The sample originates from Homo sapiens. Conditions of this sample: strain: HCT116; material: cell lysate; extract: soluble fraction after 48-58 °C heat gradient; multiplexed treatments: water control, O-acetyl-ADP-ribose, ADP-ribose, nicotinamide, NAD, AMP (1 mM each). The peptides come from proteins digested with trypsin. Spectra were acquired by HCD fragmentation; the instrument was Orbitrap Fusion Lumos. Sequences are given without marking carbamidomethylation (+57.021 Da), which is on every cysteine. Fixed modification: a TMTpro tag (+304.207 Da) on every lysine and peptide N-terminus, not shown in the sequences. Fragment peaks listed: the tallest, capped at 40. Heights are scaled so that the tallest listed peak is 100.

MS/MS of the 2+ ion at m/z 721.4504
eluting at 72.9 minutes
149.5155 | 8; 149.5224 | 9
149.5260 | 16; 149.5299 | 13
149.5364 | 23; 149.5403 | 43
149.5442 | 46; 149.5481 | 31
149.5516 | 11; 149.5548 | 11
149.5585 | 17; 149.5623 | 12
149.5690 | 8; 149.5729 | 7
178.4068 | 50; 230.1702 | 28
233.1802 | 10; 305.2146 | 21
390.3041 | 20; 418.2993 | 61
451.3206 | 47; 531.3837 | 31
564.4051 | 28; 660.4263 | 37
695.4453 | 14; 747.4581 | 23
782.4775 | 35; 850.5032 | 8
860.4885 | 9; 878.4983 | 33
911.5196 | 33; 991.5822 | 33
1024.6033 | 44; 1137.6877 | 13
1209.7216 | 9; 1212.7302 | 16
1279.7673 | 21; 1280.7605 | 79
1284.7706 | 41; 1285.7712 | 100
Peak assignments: 418.2993 (b1), 451.3206 (y1), 1024.6033 (y6), 660.4263 (b3), 782.4775 (y4), 878.4983 (b5), 991.5822 (b6), 911.5196 (y5), 531.3837 (b2), 564.4051 (y2), 747.4581 (b4), 305.2146 (intact tag), 390.3041 (a1), 695.4453 (y3), 860.4885 (b5-H2O), 850.5032 (a5)
Best match: LLESMLK [65%]; alternatively LLESLMK [5%]